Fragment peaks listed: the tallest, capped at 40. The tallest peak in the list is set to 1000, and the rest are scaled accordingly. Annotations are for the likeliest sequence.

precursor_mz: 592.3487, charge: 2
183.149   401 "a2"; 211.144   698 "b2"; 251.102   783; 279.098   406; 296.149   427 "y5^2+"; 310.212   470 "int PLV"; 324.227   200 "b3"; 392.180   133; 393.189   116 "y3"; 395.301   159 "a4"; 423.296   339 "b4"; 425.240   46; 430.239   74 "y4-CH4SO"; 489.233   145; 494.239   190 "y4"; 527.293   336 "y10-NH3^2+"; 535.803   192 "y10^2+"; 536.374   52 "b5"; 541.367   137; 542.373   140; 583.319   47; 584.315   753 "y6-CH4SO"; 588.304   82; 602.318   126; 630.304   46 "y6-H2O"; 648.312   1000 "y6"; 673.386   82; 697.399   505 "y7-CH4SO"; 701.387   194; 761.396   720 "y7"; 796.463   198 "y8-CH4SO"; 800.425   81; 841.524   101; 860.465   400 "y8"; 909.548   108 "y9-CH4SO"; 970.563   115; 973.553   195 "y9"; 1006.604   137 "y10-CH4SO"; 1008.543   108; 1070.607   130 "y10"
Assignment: LPLVLGPTAM(+15.99)R
Chance of being right: 0.99
Formula: C53H94N14O14S; Calculated monoisotopic mass: 1182.6795 Da; Precursor error: +2.9 ppm; Matched intensity: 74%; Source protein: Myeloperoxidase (MPO, P05164); Taxon: Homo sapiens

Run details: Species: Homo sapiens. Conditions of this sample: material: exosomes (extracellular vesicles) from AML blasts; clinical group: acute myeloid leukemia; method: LC-MS/MS, Q Exactive. Precursors were fragmented using HCD.